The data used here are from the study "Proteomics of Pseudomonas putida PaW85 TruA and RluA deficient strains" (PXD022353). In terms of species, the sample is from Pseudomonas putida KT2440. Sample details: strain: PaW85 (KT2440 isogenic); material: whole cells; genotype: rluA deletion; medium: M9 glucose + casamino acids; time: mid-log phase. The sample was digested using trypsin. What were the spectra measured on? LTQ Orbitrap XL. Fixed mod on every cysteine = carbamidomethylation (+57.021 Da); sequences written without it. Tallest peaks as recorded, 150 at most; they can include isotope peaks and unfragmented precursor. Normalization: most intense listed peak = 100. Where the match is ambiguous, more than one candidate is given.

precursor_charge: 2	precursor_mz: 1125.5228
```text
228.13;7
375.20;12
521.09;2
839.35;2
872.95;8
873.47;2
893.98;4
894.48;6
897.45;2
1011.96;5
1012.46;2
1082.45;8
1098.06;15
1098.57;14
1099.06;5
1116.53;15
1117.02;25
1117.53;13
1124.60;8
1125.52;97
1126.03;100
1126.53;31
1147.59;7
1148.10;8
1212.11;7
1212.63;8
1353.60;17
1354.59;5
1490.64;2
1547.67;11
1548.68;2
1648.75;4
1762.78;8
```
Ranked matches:
  NLFLNTGHGTLGWTMACGSGR - 0.90
PTMs: only the fixed ones; Elemental formula: C96H148N30O29S2; Monoisotopic mass: 2249.0470 Da; Error: -7.1 ppm; Matched intensity: 78%; Cleavages seen: 9 of 20; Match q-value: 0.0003; From protein: D-amino acid dehydrogenase 2 (dadA2, Q88CB1); Protein positions: 373-393; Protein's organism: Pseudomonas putida; Neutral mass: 2249.031 Da; Order not shown by the fragments: N1-L2, G9-L11, G12-W13, T14-R21
Assignments: [(1126.03, "prec++ 13C"), (1125.52, "prec++"), (1126.53, "prec++ 13C2"), (1117.02, "prec-NH3++"), (1353.60, "y(13)"), (1116.53, "prec-H2O++"), (1117.53, "prec-NH3++ 13C"), (375.20, "b(3)"), (1547.67, "y(15)"), (1082.45, "y(10)"), (1762.78, "y(17)"), (228.13, "b(2)"), (1011.96, "y(19)++"), (1648.75, "y(16)"), (897.45, "b(8)"), (1548.68, "y(15) 13C"), (1012.46, "y(19)++ 13C"), (839.35, "y(8)"), (1490.64, "y(14)")]